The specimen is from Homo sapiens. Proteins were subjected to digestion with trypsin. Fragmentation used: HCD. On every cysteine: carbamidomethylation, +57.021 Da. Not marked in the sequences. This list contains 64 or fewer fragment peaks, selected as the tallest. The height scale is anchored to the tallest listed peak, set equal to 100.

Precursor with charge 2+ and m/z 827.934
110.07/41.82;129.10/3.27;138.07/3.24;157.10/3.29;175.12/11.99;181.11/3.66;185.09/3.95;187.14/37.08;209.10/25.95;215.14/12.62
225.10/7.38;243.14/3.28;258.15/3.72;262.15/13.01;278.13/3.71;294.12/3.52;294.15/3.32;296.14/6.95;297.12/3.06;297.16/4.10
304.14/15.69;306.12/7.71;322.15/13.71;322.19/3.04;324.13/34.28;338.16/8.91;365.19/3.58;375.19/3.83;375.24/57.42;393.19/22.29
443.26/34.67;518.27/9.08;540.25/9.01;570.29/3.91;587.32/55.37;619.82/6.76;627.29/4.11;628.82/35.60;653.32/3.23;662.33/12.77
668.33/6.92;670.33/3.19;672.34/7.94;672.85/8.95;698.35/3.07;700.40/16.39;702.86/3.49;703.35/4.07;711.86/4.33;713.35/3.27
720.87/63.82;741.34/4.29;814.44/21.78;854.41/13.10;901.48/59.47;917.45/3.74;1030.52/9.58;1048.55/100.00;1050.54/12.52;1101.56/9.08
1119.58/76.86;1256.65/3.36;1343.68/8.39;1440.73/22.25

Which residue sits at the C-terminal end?
Residue: arginine (R).

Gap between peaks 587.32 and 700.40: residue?
That is a gap of 113.08, so it matches leucine or isoleucine (L/I) (residue mass 113.08).

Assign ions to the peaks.
m/z 1048.55: y9
m/z 1119.58: y10
m/z 720.87: y13^2
m/z 901.48: y8
m/z 375.24: y3
m/z 587.32: y5
m/z 110.07: imm. H
m/z 187.14: a2
m/z 628.82: y11^2
m/z 209.10: int(HA)
m/z 393.19: int(PSHA)
m/z 1440.73: y13
m/z 814.44: y7
m/z 700.40: y6
m/z 304.14: int(PSH-H2O)
m/z 322.15: int(PSH)
m/z 262.15: y2
m/z 215.14: b2
m/z 1050.54: b10-H2O
m/z 175.12: y1
m/z 518.27: b5-H2O
m/z 540.25: int(PSHAF)
m/z 672.85: y12^2 iso1
m/z 1343.68: y12
m/z 672.34: y12^2
m/z 225.10: int(SH)
m/z 296.14: int(SHA)
m/z 619.82: y11-H2O^2
m/z 711.86: y13-H2O^2
m/z 627.29: int(PSHAFS)
m/z 185.09: int(PS)
m/z 570.29: y5-NH3
m/z 278.13: int(SHA-H2O)
m/z 181.11: int(HA-CO)
m/z 1256.65: y11
m/z 157.10: int(PS-CO)

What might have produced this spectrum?
TIPSHAFSNLPN[+0.9840]ISR 99%